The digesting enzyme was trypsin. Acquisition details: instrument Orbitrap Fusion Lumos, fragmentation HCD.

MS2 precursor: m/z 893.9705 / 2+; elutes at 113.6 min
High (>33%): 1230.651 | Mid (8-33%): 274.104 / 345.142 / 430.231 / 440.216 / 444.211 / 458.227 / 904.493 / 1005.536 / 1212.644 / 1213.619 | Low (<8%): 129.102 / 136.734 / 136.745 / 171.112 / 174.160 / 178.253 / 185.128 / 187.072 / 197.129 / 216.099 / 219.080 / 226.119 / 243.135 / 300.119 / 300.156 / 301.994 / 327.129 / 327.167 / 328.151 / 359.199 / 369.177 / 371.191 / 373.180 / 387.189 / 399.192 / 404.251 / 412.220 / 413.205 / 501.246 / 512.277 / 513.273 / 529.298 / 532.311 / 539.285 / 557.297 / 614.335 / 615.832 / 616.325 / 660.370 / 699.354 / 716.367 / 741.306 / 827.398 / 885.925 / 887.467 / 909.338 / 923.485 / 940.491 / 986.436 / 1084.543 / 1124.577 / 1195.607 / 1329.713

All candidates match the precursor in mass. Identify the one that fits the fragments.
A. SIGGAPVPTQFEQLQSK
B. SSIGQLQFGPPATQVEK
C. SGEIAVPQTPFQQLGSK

Choice C, SGEIAVPQTPFQQLGSK. Matching b and y ions: 0 for A, 0 for B and 12 for C.

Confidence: confident, 99%
Ion assignments: 129.102 -> y1-H2O | 171.112 -> int(AV) | 185.128 -> int(IA) | 187.072 -> int(GE) | 197.129 -> int(VP) | 226.119 -> int(PQ) | 243.135 -> int(EI) | 274.104 -> b3 | 300.156 -> int(GEI) | 327.167 -> int(PQT) | 369.177 -> b4-H2O | 371.191 -> int(GEIA) | 387.189 -> b4 | 404.251 -> y4 | 430.231 -> a5 | 440.216 -> b5-H2O | 458.227 -> b5 | 501.246 -> int(PFQQ) | 529.298 -> a6 | 532.311 -> y5 | 539.285 -> b6-H2O | 557.297 -> b6 | 614.335 -> int(PFQQL) | 615.832 -> y11²⁺ | 660.370 -> y6 | 699.354 -> int(PQTPFQ) | 887.467 -> y8-NH3 | 904.493 -> y8 | 1005.536 -> y9 | 1212.644 -> y11-H2O | 1213.619 -> y11-NH3 | 1230.651 -> y11 | 1329.713 -> y12